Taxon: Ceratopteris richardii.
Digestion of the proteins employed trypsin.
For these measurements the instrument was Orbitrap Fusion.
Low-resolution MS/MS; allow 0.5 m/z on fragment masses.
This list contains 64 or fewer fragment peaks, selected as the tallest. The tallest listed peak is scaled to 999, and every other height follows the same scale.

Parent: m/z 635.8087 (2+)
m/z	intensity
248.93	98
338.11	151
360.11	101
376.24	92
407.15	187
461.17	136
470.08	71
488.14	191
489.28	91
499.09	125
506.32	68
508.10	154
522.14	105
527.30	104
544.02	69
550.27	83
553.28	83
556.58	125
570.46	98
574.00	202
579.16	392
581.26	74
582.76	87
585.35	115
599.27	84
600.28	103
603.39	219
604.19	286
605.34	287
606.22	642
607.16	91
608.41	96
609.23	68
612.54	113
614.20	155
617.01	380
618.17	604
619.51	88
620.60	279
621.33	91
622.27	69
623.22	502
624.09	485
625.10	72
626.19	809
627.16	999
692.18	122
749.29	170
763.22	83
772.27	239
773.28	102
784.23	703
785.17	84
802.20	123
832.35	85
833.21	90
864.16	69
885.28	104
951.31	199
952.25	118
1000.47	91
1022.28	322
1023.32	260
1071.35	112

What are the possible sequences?
TM[+15.9949]ASDGIAGLYR (very strong, 99%)

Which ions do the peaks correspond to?
b_2	248.93
y_2	338.11
b_4	407.15
y_4	508.10
b_5	522.14
y_5 or b_6	579.16
y_11++	585.35
p-H2O++	627.16
b_7 or y_6	692.18
y_7	749.29
b_8	763.22
b_9-H2O	802.20
y_8	864.16
y_9	951.31
y_9 iso1	952.25
y_10	1022.28
y_10 iso1	1023.32